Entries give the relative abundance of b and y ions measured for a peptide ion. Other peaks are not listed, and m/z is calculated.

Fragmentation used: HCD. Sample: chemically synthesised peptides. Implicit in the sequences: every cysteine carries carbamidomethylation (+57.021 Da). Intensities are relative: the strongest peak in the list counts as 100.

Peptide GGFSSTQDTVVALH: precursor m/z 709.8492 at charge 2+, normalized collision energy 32
(156.077,100)[y1+] (262.119,34)[b3+] (269.161,38)[y2+] (340.198,70)[y3+] (349.151,22)[b4+] (436.183,3)[b5+] (439.266,50)[y4+] (441.738,3)[y8++]
(492.261,7)[y9++] (537.230,3)[b6+] (538.335,14)[y5+] (639.382,22)[y6+] (665.289,5)[b7+] (754.409,40)[y7+] (882.468,21)[y8+] (983.516,35)[y9+]
(1070.548,26)[y10+] (1157.580,21)[y11+]

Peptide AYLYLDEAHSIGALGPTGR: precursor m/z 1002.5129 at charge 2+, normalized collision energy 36
(175.119,11)[y1+] (235.108,87)[b2+] (348.192,100)[b3+] (430.241,8)[y4+] (487.262,18)[y5+] (511.255,44)[b4+] (600.346,11)[y6+] (671.383,9)[y7+]
(728.405,40)[y8+] (747.389,4)[y15++] (828.921,4)[y16++] (841.489,24)[y9+] (928.521,53)[y10+] (1065.580,54)[y11+] (1076.505,3)[b9+] (1136.617,29)[y12+]
(1265.660,21)[y13+] (1380.687,29)[y14+] (1493.771,17)[y15+] (1656.834,11)[y16+]

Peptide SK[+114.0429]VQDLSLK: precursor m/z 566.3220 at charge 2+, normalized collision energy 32
(147.113,14)[y1+] (260.197,8)[y2+] (330.177,18)[b2+] (347.229,16)[y3+] (352.203,1)[y6++] (429.246,14)[b3+] (460.313,16)[y4+] (522.806,8)[y8++]
(557.304,5)[b4+] (575.340,19)[y5+] (672.331,4)[b5+] (703.398,38)[y6+] (785.415,5)[b6+] (802.467,100)[y7+] (872.447,3)[b7+] (985.531,2)[b8+]